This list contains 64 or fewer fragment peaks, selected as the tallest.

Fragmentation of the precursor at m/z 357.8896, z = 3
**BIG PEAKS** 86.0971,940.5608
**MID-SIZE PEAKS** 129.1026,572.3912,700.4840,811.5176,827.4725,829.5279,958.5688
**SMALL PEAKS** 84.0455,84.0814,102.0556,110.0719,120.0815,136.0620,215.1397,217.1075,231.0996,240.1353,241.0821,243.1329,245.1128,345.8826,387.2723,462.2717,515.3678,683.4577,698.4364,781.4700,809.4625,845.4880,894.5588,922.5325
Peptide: LEEKGKRVI
Match confidence: 99%
Other possibilities: -
Molecular formula: C47H86N14O14
Calculated monoisotopic mass: 1070.6448 Da
Explained intensity: 80%
Cleavages seen: 7 of 8
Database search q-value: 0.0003
Protein's organism: Homo sapiens
Observed mass: 1070.647 Da
Order not fixed by the main ion series: R7-V8
Fragment ions: imm(E-H2O) = 84.0455 | imm(K-NH3) = 84.0814 | imm(L/I) = 86.0971 | imm(E) = 102.0556 | a2 = 215.1397 | b2 = 243.1329 | y3 = 387.2723 | b8-NH3++ = 462.2717 | y4 = 515.3678 | y5 = 572.3912 | y6-NH3 = 683.4577 | y6 = 700.4840 | y7-H2O = 811.5176 | y7 = 829.5279 | b8 = 940.5608 | y8 = 958.5688

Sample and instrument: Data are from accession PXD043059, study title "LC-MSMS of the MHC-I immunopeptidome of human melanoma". The sample was obtained from Homo sapiens. Sample details: extract: MHC class I immunoprecipitated peptides. Enzyme: none (no digestion step). These spectra were measured on orbitrap.